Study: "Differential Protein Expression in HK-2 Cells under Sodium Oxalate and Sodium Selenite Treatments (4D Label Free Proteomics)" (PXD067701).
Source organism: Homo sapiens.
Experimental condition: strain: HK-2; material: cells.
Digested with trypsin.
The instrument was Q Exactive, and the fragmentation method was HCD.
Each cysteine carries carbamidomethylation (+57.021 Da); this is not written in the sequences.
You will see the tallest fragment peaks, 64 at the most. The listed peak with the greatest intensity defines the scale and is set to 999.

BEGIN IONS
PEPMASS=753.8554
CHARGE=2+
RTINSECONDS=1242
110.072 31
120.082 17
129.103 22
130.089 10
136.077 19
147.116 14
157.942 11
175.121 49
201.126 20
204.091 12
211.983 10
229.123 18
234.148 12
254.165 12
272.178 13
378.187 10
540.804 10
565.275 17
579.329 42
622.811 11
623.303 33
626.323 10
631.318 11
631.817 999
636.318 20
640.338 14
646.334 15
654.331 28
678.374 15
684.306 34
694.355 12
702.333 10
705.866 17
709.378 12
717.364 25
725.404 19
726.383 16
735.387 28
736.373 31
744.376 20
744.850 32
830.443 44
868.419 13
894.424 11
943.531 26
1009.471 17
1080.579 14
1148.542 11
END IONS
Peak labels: 136.08: imm Y | 175.12: y1 | 254.17: internal-PR | 378.19: y3-NH3 | 579.33: y5 | 622.81: y11-H2O²⁺ | 623.30: y11-NH3²⁺ | 631.82: y11²⁺ | 684.31: b6 | 694.36: y6 | 744.85: parent-H2O²⁺ | 894.42: y8 | 1009.47: y9 | 1148.54: y10-NH3
Shortlist:
- EDPRDAEDAIYGR (prob. 0.99)
Modified residues: none
Theoretical neutral mass: 1505.6746 Da
Bonds covered: 7 of 12
Organism: Homo sapiens
Residues whose order the peaks leave open: E1-D2, P3-R4, A9-G12